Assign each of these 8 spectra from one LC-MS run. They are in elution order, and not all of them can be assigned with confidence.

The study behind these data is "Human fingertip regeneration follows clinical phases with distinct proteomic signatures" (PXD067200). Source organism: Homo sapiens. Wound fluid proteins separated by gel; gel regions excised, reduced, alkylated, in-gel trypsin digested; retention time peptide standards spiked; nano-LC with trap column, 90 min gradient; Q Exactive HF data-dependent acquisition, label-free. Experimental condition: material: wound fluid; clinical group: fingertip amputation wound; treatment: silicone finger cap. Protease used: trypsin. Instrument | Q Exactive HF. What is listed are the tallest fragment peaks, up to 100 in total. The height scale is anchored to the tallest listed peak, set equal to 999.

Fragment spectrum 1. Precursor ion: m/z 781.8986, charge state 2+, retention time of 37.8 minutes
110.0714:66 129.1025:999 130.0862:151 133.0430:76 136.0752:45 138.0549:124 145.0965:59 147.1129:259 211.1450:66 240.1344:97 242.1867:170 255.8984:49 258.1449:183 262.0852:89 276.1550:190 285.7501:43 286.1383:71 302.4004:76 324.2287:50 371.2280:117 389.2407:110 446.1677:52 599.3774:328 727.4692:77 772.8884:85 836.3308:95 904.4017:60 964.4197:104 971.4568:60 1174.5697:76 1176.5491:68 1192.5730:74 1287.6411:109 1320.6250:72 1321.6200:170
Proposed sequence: none found
Measured neutral mass: 1561.783 Da

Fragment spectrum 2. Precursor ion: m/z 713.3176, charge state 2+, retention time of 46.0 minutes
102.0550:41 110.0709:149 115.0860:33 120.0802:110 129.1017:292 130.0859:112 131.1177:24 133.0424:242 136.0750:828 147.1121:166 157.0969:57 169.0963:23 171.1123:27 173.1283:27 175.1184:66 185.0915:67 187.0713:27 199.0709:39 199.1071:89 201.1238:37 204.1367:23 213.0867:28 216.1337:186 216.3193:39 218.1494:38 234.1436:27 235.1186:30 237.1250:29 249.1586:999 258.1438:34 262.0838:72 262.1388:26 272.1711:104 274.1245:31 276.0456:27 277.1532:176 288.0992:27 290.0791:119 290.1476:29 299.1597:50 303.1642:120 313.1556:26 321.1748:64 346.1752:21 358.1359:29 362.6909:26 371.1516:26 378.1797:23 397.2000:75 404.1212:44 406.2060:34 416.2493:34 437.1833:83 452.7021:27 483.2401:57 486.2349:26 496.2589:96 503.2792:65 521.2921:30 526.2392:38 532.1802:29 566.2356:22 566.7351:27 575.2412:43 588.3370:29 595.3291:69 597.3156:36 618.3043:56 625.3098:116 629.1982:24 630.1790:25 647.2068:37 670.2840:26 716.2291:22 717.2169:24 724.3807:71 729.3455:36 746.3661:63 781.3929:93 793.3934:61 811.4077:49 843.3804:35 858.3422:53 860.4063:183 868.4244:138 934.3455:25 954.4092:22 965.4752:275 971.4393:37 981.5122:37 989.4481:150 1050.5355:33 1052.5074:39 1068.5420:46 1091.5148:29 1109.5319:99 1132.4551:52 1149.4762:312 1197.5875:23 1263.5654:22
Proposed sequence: unidentified
Measured neutral mass: 1424.621 Da

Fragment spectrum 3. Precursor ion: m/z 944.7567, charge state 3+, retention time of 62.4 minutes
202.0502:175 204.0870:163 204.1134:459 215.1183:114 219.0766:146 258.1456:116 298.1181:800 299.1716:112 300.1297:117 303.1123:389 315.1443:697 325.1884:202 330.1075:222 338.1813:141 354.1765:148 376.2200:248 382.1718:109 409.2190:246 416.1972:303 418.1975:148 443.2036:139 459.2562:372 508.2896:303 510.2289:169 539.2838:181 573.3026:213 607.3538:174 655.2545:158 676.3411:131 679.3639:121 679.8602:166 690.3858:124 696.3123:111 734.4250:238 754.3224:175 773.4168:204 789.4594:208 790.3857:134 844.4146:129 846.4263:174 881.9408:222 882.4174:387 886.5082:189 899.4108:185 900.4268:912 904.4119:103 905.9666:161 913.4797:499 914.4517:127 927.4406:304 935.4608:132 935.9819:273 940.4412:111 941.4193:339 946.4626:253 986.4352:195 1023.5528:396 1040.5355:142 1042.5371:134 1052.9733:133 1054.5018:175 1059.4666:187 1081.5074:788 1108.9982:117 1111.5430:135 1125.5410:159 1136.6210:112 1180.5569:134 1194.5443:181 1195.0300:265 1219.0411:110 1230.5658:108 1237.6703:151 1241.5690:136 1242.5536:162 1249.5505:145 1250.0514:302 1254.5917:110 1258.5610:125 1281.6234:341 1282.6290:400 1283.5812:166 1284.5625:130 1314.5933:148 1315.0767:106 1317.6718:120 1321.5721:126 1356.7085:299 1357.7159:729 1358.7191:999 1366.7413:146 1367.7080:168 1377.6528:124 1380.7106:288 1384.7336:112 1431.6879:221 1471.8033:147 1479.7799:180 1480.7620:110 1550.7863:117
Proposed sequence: WQEGNVFSC[+71.0371]SVM[+15.9949]HEALHNHYTQK (confidence 70%)
Measured neutral mass: 2831.248 Da
Ion assignments: 258.1456 y2-NH3, 298.1181 b2-NH3, 315.1443 b2, 376.2200 y3, 416.1972 a3, 539.2838 y4, 676.3411 y5, 696.3123 b6-H2O, 790.3857 y6, 927.4406 y7, 986.4352 y16++, 1040.5355 y8, 1111.5430 y9, 1195.0300 y20++, 1314.5933 y22-H2O++, 1315.0767 y22-NH3++, 1377.6528 y11

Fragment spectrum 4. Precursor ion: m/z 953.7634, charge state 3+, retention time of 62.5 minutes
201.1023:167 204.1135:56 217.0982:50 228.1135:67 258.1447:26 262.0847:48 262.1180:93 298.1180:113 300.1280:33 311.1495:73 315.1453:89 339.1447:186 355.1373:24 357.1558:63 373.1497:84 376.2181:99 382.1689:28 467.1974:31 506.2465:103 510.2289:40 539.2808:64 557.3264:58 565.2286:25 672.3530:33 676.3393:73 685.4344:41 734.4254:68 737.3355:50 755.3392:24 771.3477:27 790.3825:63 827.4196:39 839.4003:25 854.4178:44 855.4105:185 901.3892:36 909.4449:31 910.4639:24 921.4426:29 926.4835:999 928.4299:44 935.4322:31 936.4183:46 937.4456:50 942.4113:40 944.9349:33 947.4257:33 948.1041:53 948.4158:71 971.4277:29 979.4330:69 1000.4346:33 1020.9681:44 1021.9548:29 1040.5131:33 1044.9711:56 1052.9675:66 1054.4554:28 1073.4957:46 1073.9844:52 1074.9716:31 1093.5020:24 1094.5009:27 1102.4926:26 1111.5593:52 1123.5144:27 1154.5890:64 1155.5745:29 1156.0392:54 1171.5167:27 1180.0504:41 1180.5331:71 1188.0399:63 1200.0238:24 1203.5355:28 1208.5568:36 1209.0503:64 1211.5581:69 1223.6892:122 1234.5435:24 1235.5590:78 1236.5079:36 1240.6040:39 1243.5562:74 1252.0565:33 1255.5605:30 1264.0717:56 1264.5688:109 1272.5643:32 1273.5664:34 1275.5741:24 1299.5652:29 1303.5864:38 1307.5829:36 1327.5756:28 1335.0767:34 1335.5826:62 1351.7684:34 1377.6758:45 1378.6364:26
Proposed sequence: [+42.0106]-WQQGNVFSC[+57.0215]SVM[+15.9949]HEALHNHYTQK (confidence 80%)
Measured neutral mass: 2858.268 Da
Ion assignments: 201.1023 a1, 258.1447 y2-NH3, 300.1280 int. QGN, 339.1447 b2-H2O, 357.1558 b2, 376.2181 y3, 467.1974 b3-H2O, 539.2808 y4, 676.3393 y5, 737.3355 b6-H2O, 755.3392 b6, 790.3825 y6, 971.4277 b8-H2O, 979.4330 y16++, 1020.9681 y17-CH4SO++, 1040.5131 y8, 1052.9675 y17++, 1093.5020 y18-H2O++, 1102.4926 y18++, 1111.5593 y9, 1156.0392 y20-CH4SO++, 1188.0399 y20++, 1236.5079 b10, 1240.6040 y10, 1243.5562 y21-NH3++, 1252.0565 y21++, 1307.5829 y22-NH3++, 1335.5826 b11, 1377.6758 y11

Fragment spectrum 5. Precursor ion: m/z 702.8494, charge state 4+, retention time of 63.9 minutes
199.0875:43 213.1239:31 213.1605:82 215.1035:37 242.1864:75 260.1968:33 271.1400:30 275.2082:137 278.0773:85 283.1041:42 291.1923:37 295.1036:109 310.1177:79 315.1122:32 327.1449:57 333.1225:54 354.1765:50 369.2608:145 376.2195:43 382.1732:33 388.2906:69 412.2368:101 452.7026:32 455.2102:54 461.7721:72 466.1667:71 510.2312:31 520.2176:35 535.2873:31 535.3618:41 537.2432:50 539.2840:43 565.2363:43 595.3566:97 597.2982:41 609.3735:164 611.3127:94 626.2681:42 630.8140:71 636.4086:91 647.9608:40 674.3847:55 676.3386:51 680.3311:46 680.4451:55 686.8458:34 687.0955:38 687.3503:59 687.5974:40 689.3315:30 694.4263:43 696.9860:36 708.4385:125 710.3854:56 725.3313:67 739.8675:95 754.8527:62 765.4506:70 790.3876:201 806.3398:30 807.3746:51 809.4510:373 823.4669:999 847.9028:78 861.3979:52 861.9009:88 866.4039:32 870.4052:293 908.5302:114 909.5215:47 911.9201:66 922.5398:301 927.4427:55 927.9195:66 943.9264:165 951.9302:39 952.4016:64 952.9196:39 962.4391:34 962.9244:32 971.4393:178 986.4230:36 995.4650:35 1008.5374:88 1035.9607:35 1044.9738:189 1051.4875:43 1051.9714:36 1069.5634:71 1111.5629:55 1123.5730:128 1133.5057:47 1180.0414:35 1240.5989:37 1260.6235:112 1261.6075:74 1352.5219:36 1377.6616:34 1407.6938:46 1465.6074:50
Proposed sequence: LVRPE[+14.0157]VDVM[+15.9949]C[+57.0215]TAFHDNEETFLKK (confidence 75%); alternatively LVRPEVD[+14.0157]VM[+15.9949]C[+57.0215]TAFHDNEETFLKK (confidence 10%)
Protein: Albumin (ALB, P02768) | Measured neutral mass: 2807.368 Da
Ion assignments (best match): 213.1605 b2, 215.1035 int. VD, 242.1864 int. LK, 275.2082 y2, 315.1122 int. C[+57.0215]TA-H2O, 333.1225 int. C[+57.0215]TA, 369.2608 b3, 388.2906 y3, 412.2368 b7++, 455.2102 int. PE[+14.0157]VD, 461.7721 b8++, 535.2873 b9++, 535.3618 y4, 609.3735 b5, 630.8140 y10++, 636.4086 y5, 680.4451 a6, 686.8458 precursor-CH4SO++++, 687.0955 precursor-CH4SO++++ 13C, 687.3503 precursor-CH4SO++++ 13C2, 687.5974 precursor-CH4SO++++ 13C3, 708.4385 b6, 739.8675 y12++, 765.4506 y6, 790.3876 y13++, 823.4669 b7, 861.3979 y14-H2O++, 861.9009 y14-NH3++, 870.4052 y14++, 911.9201 y15-CH4SO++, 922.5398 b8, 943.9264 y15++, 1008.5374 y8, 1069.5634 b9, 1123.5730 y9, 1260.6235 y10, 1407.6938 y11

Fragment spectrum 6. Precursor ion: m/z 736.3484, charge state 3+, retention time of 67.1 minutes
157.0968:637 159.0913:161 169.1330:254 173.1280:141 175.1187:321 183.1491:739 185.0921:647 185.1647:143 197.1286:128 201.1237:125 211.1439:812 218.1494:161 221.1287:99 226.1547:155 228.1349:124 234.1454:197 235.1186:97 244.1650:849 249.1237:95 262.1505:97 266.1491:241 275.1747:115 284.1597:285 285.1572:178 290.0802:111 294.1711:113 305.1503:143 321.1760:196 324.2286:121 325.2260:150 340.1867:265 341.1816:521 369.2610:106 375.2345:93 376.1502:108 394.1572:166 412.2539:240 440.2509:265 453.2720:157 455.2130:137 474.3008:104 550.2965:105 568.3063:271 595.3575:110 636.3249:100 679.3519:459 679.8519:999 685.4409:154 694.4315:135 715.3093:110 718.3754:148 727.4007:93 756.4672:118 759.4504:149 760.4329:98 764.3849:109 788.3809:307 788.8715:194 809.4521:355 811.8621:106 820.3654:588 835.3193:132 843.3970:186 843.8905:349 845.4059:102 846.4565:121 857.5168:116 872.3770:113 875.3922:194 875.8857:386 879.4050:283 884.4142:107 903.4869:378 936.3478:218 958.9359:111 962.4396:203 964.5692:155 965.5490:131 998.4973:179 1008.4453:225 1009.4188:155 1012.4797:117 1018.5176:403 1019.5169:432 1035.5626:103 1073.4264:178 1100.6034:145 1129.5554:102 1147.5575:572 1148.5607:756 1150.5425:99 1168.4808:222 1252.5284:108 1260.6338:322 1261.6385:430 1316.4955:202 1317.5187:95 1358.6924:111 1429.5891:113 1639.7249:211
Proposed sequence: SPVGVQPILNEHTFC[+47.9847]VGM[+15.9949]SK (confidence 35%)
Measured neutral mass: 2206.023 Da
Ion assignments: 157.0968 a2, 185.0921 b2, 234.1454 y2, 266.1491 b3-H2O, 284.1597 b3, 285.1572 int. GVQ, 324.2286 int. PIL, 341.1816 b4, 412.2539 a5, 440.2509 b5, 550.2965 b6-H2O, 568.3063 b6, 715.3093 y12++, 760.4329 b8-H2O, 811.8621 y14-NH3++, 820.3654 y14++, 835.3193 y7, 872.3770 y8-CH4SO, 875.3922 y15-H2O++, 875.8857 y15-NH3++, 884.4142 y15++, 962.4396 y17++, 1073.4264 y9, 1252.5284 y11-CH4SO, 1429.5891 y12, 1639.7249 y14

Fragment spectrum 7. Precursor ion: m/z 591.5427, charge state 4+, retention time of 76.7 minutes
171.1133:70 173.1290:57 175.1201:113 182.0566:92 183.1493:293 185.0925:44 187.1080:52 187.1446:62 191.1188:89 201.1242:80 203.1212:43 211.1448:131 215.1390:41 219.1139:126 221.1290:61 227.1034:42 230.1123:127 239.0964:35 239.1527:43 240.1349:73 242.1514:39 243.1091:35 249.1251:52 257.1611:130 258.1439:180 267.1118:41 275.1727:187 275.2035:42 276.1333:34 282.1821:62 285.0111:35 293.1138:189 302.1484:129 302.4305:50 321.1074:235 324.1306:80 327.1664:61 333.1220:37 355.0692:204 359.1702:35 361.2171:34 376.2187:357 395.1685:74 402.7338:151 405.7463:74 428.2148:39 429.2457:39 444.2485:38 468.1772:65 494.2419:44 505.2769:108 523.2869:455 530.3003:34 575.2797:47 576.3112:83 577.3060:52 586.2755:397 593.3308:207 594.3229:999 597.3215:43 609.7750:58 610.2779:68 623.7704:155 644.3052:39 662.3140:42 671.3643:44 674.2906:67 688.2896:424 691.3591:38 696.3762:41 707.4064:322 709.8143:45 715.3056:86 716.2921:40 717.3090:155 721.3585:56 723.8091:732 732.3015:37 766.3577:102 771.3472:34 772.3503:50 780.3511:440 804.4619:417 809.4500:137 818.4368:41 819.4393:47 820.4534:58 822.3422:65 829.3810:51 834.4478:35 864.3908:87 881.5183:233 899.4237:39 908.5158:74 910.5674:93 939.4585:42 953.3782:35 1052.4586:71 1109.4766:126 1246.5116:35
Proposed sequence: [+26.0157]-KGDTFSC[+57.0215]MVGHEALPLAFTQK (confidence 80%)
Measured neutral mass: 2362.142 Da
Ion assignments: 183.1493 int. LP-CO, 191.1188 int. AF-CO, 211.1448 int. LP, 219.1139 int. AF, 221.1290 int. TF-CO, 230.1123 int. TQ, 249.1251 int. TF, 257.1611 y2-H2O, 258.1439 y2-NH3, 275.1727 y2, 282.1821 int. ALP, 324.1306 int. GHE, 327.1664 b3, 376.2187 y3, 395.1685 int. GHEA, 402.7338 y7++, 428.2148 b4, 429.2457 int. PLAF, 505.2769 y4-H2O, 523.2869 y4, 530.3003 int. PLAFT, 575.2797 b5, 576.3112 y5-H2O, 594.3229 y5, 623.7704 b11++, 644.3052 b6-H2O, 662.3140 b6, 688.2896 b12++, 707.4064 y6, 715.3056 b13-NH3++, 723.8091 b13++, 771.3472 b14-H2O++, 780.3511 b14++, 804.4619 y7, 822.3422 b7, 953.3782 b8, 1052.4586 b9, 1109.4766 b10

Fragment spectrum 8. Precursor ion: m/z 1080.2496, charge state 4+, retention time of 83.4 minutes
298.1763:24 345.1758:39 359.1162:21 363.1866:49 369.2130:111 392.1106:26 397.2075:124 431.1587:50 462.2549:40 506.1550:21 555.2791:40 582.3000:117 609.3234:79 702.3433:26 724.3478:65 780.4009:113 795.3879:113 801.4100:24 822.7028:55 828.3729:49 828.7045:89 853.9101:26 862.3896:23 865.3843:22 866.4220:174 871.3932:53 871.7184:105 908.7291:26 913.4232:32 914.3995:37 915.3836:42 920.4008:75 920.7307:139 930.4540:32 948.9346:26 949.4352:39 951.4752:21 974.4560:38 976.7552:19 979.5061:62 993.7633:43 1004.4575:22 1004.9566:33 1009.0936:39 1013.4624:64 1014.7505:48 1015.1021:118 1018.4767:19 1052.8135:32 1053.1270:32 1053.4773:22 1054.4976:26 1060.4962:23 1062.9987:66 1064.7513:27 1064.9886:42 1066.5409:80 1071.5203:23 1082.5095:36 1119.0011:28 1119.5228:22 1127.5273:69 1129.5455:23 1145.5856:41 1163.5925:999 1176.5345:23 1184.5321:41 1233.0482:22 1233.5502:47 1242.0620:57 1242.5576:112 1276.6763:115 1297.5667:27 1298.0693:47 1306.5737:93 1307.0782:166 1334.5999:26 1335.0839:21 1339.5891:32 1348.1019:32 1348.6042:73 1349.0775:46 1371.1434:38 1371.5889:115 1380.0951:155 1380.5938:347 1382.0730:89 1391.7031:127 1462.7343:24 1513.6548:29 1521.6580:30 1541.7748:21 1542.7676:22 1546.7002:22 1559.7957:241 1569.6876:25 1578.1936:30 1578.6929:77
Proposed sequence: EC[+57.0215]C[+57.0215]EK[+57.0215]PLLEKSHC[+57.0215]IAEVENDEMPADLPSLAADFVESK (confidence 10%); alternatively EC[+57.0215]C[+57.0215]EKPLLEKSH[+57.0215]C[+57.0215]IAEVENDEMPADLPSLAADFVESK (confidence 5%); alternatively EC[+57.0215]C[+57.0215]EKPLLEK[+57.0215]SHC[+57.0215]IAEVENDEMPADLPSLAADFVESK (confidence 5%); alternatively [+57.0215]-EC[+57.0215]C[+57.0215]EKPLLEKSHC[+57.0215]IAEVENDEMPADLPSLAADFVESK (confidence 5%)
Measured neutral mass: 4316.969 Da
Ion assignments (best match): 298.1763 int. LPS, 345.1758 y3-H2O, 359.1162 int. END, 363.1866 y3, 369.2130 int. PSLA, 397.2075 int. PADL, 431.1587 b6++, 462.2549 y4, 555.2791 int. PSLAAD, 582.3000 y11++, 609.3234 y5, 724.3478 y6, 780.4009 y15++, 795.3879 y7, 866.4220 y8, 920.4008 b22+++, 920.7307 b22+++ 13C, 979.5061 y9, 1066.5409 y10, 1145.5856 y11-H2O, 1163.5925 y11, 1276.6763 y12, 1371.5889 b22-NH3++, 1380.0951 b22++, 1380.5938 b22++ 13C, 1391.7031 y13, 1462.7343 y14, 1521.6580 b25++, 1541.7748 y15-H2O, 1542.7676 y15-NH3, 1559.7957 y15, 1569.6876 b26-NH3++, 1578.1936 b26++, 1578.6929 b26++ 13C